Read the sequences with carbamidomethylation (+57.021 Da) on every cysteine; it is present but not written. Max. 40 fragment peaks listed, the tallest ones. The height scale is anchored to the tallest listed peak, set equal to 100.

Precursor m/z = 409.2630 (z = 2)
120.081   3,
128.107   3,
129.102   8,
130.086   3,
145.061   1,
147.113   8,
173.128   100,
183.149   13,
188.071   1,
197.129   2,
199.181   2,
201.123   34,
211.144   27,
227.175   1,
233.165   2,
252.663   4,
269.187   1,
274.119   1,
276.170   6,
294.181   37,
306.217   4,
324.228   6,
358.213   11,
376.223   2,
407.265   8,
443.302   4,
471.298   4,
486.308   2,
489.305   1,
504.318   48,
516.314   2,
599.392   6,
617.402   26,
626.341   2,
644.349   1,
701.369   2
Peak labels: {"147.113": "y1", "294.181": "y2", "407.265": "y3", "504.318": "y4", "252.663": "y4²⁺", "617.402": "y5", "201.123": "b2", "129.102": "y1-H2O", "130.086": "y1-NH3", "276.170": "y2-H2O", "486.308": "y4-H2O", "173.128": "a2", "183.149": "internal-LP-CO", "199.181": "internal-LL-CO", "211.144": "internal-LP", "227.175": "internal-LL", "324.228": "internal-LLP", "358.213": "internal-PLF", "471.298": "internal-LPLF", "120.081": "F immonium"}
Shortlist:
  SLLPLFK (99%)
Mods: none; Chemical formula: C41H68N8O9; Theoretical neutral mass: 816.5109 Da; Precursor error: +0.6 ppm; Matched intensity: 91%; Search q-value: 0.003; Specificity: one end was not made by the enzyme; Residues whose order the peaks leave open: S1-L2

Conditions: Origin (species): Saccharomyces cerevisiae. Recorded for this sample: material: affinity-purified protein complexes from cell lysate; medium: YPD rich medium; time: grown to OD600 1.0; extract: anti-FLAG or IgG bead affinity purification, on-bead trypsin digest. Protease: trypsin. Peptides were fragmented with HCD and the spectra were recorded on Q Exactive HF.